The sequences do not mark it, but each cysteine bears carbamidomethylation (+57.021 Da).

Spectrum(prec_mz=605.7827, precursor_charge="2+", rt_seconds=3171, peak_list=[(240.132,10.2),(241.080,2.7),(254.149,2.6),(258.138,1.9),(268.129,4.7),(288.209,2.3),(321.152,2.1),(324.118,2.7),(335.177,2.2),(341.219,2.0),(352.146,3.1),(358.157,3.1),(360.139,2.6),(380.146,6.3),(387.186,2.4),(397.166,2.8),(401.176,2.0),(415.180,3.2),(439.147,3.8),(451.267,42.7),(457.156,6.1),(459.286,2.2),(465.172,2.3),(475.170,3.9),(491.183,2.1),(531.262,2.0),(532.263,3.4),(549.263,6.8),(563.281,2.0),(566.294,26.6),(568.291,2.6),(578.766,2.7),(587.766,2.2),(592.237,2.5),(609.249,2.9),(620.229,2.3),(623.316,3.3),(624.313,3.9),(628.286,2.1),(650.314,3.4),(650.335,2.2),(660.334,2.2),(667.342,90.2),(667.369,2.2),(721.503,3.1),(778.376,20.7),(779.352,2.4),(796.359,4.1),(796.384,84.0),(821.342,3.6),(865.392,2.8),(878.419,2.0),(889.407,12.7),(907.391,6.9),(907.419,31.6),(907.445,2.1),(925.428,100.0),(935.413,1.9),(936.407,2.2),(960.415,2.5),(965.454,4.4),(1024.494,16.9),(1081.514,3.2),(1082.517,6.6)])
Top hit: EGVEETDYLR
Certainty: near certain
Chemical formula: C51H79N13O21
Explained intensity: 75%
Backbone bonds with an ion: 7 of 9
Protein match: ABC1 family protein C10F6.14c (SPAC10F6.14c, O42653)
Taxon: Schizosaccharomyces pombe
Order taken from the database: Y8-R10
Matched peaks: y7 (925.428) | y5 (667.342) | y6 (796.384) | y3 (451.267) | y7-H2O (907.419) | y4 (566.294) | y6-H2O (778.376) | y8 (1024.494) | y4-NH3 (549.263) | int(TDY) (380.146) | b3-H2O (268.129) | int(EETD) (475.170) | y5-NH3 (650.314) | b4 (415.180) | y9 (1081.514) | int(EET) (360.139) | a4 (387.186) | y6-NH3 (779.352)

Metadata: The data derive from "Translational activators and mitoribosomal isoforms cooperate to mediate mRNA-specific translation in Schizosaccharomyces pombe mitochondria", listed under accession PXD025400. The sample was prepared from Schizosaccharomyces pombe 927. Recorded for this sample: material: mitochondria; extract: anti-cMyc immunoprecipitate. The proteins had been digested by trypsin. The instrument in this experiment was timsTOF Pro.